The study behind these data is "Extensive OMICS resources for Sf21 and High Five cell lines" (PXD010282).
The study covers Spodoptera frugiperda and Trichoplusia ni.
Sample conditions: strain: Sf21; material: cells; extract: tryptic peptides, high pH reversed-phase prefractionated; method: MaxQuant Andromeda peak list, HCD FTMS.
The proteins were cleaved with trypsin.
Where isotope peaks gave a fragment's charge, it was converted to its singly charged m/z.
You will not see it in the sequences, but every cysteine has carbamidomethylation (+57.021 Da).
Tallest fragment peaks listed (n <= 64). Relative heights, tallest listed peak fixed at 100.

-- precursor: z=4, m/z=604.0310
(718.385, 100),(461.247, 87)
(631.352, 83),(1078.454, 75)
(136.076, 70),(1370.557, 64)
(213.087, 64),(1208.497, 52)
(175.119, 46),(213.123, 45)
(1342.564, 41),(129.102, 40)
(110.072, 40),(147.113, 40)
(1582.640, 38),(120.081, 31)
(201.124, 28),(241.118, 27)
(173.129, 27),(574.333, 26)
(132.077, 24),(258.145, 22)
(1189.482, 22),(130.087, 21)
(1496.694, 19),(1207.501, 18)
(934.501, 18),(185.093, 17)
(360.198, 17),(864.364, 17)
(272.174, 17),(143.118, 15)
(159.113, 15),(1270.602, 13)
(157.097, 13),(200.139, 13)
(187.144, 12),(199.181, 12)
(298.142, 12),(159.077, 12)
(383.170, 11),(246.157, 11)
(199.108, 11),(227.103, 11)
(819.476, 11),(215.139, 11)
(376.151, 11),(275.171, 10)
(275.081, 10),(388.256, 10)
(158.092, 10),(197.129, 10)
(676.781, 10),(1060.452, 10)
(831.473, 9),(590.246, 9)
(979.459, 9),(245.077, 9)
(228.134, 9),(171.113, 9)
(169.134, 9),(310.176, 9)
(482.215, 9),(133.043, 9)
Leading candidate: SSAHTGEHGVDEYPDISGITNAR
Assignment confidence: 99%
PTMs: none
Elemental formula: C100H153N31O39
Error: +0.3 ppm
Share of listed intensity explained: 70%
Bond coverage: 14 of 22
Stretches of unproven order: S1-H4, T5-G9, P14-D15
Fragment matches:
(718.385, 100) = y_7,(461.247, 87) = y_4
(631.352, 83) = y_6,(1078.454, 75) = b_11
(136.076, 70) = immonium Y,(1370.557, 64) = b_13
(213.087, 64) = PD internal,(1208.497, 52) = n/a
(175.119, 46) = y_1,(213.123, 45) = n/a
(1342.564, 41) = a_13,(129.102, 40) = GV-CO internal
(110.072, 40) = immonium H,(147.113, 40) = n/a
(1582.640, 38) = b_15,(120.081, 31) = n/a
(201.124, 28) = IS internal,(241.118, 27) = n/a
(173.129, 27) = IS-CO internal,(574.333, 26) = y_5
(132.077, 24) = n/a,(258.145, 22) = ISG internal
(1189.482, 22) = b_12-H2O,(130.087, 21) = n/a
(1496.694, 19) = n/a,(1207.501, 18) = b_12
(934.501, 18) = n/a,(185.093, 17) = PD-CO internal
(360.198, 17) = y_3,(864.364, 17) = b_9
(272.174, 17) = n/a,(143.118, 15) = GI-CO internal
(159.113, 15) = n/a,(1270.602, 13) = n/a
(157.097, 13) = GV internal,(200.139, 13) = n/a
(187.144, 12) = IT-CO internal,(199.181, 12) = n/a
(298.142, 12) = n/a,(159.077, 12) = SA internal
(383.170, 11) = b_4,(246.157, 11) = y_2
(199.108, 11) = n/a,(227.103, 11) = n/a
(819.476, 11) = n/a,(215.139, 11) = IT internal
(376.151, 11) = YPD internal,(275.171, 10) = n/a
(275.081, 10) = n/a,(388.256, 10) = n/a
(158.092, 10) = y_1-NH3,(197.129, 10) = IT-H2O internal
(676.781, 10) = b_13-H2O++,(1060.452, 10) = b_11-H2O
(831.473, 9) = y_8,(590.246, 9) = n/a
(979.459, 9) = n/a,(245.077, 9) = DE internal
(228.134, 9) = n/a,(171.113, 9) = GI internal
(169.134, 9) = n/a,(310.176, 9) = n/a
(482.215, 9) = b_10++,(133.043, 9) = n/a